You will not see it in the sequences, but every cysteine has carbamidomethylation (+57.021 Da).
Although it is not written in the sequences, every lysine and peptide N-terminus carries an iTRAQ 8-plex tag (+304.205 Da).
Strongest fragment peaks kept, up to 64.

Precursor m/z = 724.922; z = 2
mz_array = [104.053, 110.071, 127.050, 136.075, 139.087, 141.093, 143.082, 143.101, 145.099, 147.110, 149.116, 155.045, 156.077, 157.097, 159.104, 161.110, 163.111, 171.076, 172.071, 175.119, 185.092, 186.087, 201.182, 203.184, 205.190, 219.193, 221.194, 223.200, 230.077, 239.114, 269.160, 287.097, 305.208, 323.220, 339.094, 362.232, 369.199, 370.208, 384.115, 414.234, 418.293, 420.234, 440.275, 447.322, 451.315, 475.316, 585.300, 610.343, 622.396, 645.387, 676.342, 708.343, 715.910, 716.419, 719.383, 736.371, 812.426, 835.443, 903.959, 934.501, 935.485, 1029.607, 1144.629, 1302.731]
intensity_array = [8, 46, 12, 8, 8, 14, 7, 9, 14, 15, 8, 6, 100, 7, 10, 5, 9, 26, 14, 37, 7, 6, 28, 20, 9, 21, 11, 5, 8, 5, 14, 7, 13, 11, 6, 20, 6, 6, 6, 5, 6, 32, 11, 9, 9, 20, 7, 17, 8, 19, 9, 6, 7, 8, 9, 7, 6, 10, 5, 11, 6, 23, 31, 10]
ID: DGSTAVVILNR (prob. 0.99)
Chemical formula: C55[13C]7H109N18[15N]O20; Intensity explained: 16%; Specificity: one end was not made by the enzyme; Order not shown by the fragments: G2-A5, I8-N10
What each peak is: 175.119 = y1, 420.234 = b1, 1029.607 = y10, 934.501 = b7, 835.443 = b6, 716.419 = prec-NH3++, 736.371 = b5, 715.910 = prec-H2O++

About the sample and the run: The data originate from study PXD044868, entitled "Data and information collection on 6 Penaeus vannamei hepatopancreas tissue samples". Organism of origin: Penaeus vannamei. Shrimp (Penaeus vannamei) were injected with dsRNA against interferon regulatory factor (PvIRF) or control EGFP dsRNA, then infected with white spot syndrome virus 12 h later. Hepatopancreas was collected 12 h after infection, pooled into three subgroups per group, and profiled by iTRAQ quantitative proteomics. Sample conditions: material: hepatopancreas; treatment: white spot syndrome virus infection; time: 12 h post infection. Proteins were proteolysed with trypsin. Instrument = Q Exactive HF.